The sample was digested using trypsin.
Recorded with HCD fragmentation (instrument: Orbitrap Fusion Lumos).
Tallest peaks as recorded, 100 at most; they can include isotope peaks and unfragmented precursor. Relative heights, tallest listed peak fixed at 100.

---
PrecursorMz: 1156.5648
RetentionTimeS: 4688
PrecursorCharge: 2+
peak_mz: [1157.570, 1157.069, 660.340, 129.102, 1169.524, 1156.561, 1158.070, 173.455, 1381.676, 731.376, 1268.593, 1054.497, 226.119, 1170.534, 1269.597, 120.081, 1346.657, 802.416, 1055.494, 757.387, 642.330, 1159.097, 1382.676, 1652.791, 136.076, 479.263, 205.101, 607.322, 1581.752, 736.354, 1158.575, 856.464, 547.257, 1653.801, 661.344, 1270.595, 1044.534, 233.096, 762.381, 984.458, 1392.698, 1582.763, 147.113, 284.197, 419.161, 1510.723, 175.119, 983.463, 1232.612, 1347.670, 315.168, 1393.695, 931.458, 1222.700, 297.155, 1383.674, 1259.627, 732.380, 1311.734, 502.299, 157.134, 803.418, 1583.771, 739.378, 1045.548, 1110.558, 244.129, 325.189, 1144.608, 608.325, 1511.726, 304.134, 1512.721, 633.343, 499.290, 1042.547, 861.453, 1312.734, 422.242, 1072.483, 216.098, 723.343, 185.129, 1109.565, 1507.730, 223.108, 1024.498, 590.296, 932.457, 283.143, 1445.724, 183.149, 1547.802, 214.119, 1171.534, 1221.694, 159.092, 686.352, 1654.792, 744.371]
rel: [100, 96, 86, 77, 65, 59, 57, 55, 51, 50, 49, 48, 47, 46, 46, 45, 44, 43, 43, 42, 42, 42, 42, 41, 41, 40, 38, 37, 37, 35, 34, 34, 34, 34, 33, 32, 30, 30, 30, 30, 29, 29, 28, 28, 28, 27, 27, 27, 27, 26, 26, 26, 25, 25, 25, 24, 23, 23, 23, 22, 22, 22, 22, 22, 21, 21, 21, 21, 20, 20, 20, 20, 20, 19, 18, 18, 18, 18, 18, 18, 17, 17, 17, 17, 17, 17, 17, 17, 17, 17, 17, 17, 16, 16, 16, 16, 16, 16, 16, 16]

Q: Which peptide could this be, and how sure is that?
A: {"TMADKLAAEIVDAFNDQGGAFK": "99%"}

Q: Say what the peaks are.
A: y1 = 147.113, y4 = 422.242, y5 = 479.263, y6 = 607.322, y9 = 983.463, y10 = 1054.497, y11 = 1169.524, y12 = 1268.593, y13 = 1381.676, y14 = 1510.723, y15 = 1581.752, y16 = 1652.791, b2 = 233.096, b3 = 304.134, b4 = 419.161, b5 = 547.257, b6 = 660.340, b7 = 731.376, b8 = 802.416, b9 = 931.458, b10 = 1044.534, y1-H2O = 129.102, y6-NH3 = 590.296, b6-H2O = 642.330, a2 = 205.101, parent++ = 1156.561, internal ADK = 315.168, imm(F) = 120.081, y6 13C = 608.325, b6 13C = 661.344, b7 13C = 732.380, b8 13C = 803.418, b9 13C = 932.457, y9 13C = 984.458, y10 13C = 1055.494, parent++ 13C = 1157.069, parent++ 13C2 = 1157.570, parent++ 13C3 = 1158.070, y11 13C = 1170.534, y11 13C2 = 1171.534, y12 13C = 1269.597, y12 13C2 = 1270.595, y13 13C = 1382.676, y13 13C2 = 1383.674, y14 13C = 1511.726, y14 13C2 = 1512.721, y15 13C = 1582.763, y15 13C2 = 1583.771, y16 13C = 1653.801, y16 13C2 = 1654.792

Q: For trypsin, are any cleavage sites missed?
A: Missed sites: 1, after K5.

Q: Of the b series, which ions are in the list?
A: b2, b3, b4, b5, b6, b7, b8, b9 and b10.